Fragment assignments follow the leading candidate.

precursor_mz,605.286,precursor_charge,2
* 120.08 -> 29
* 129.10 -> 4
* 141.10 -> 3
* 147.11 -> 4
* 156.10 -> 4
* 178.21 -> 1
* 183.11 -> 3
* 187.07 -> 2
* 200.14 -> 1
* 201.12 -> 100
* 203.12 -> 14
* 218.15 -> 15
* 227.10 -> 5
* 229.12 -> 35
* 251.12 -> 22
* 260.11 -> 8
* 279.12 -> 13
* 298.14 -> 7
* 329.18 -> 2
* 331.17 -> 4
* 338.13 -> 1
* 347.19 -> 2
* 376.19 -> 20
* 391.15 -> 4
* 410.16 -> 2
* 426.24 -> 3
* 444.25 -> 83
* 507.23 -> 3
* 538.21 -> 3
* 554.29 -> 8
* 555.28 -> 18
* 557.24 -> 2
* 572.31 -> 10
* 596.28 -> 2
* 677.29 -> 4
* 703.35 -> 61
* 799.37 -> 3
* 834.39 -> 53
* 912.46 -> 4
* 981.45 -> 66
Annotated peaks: 147.11 = y1, 218.15 = y2, 347.19 = y3, 444.25 = y4, 572.31 = y5, 703.35 = y6, 834.39 = y7, 981.45 = y8, 229.12 = b2, 376.19 = b3, 507.23 = b4, 129.10 = y1-H2O, 200.14 = y2-H2O, 329.18 = y3-H2O, 426.24 = y4-H2O, 554.29 = y5-H2O, 555.28 = y5-NH3, 201.12 = a2, 596.28 = parent-H2O++, 227.10 = PE internal, 251.12 = FM-CO internal, 260.11 = MQ internal, 279.12 = FM internal, 298.14 = PEA internal, 391.15 = MMQ internal, 410.16 = FMM internal, 538.21 = FMMQ internal, 120.08 = immonium F
Ranked matches:
* DIFMMQPEAK - 0.99
Elemental formula: C53H84N12O16S2
Share of listed intensity explained: 93%
Bond coverage: 8 of 9
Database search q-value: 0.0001
Source protein: coproporphyrinogen oxidase (LOC113499803, A0A7E5W6J2)
Position in protein: 120-129
Organism: Trichoplusia ni
Order not fixed by the main ion series: D1-I2

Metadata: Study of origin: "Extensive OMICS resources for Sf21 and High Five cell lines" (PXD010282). Species in the dataset: Spodoptera frugiperda and Trichoplusia ni. The sample: strain: High Five; material: cells; extract: tryptic peptides, high pH reversed-phase prefractionated; method: MaxQuant Andromeda peak list, HCD FTMS. The sample was digested using trypsin. Fragment peaks have been charge-reduced to 1+ wherever their charge could be determined.